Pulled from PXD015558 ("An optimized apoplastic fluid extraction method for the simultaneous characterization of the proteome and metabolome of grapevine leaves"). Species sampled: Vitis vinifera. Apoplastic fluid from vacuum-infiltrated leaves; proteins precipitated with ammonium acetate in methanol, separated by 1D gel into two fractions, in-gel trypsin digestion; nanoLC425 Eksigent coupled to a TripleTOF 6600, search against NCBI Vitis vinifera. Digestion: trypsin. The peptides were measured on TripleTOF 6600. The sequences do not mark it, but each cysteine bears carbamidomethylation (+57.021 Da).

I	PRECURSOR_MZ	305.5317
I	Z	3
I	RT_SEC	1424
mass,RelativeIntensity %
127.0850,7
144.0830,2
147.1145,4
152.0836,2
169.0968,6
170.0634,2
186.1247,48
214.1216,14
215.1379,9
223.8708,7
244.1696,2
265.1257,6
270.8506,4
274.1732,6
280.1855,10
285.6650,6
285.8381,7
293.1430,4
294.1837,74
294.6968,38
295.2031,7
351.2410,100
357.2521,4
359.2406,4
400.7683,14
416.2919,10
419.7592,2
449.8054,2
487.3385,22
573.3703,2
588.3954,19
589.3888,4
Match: NVLTALRK - 99%
Calculated mass: 913.5709 Da
Explained intensity: 65%
Backbone bonds with an ion: 6 of 7
Precursor neutral mass: 913.573 Da
Residues the ladder does not order: L6-R7
Labelled peaks:
  147.1145 y1
  416.2919 y3
  487.3385 y4
  244.1696 y4++
  588.3954 y5
  294.6968 y5++
  351.2410 y6++
  400.7683 y7++
  214.1216 b2
  186.1247 a2
  215.1379 internal-LT
  295.2031 y5++ isotope
  589.3888 y5 isotope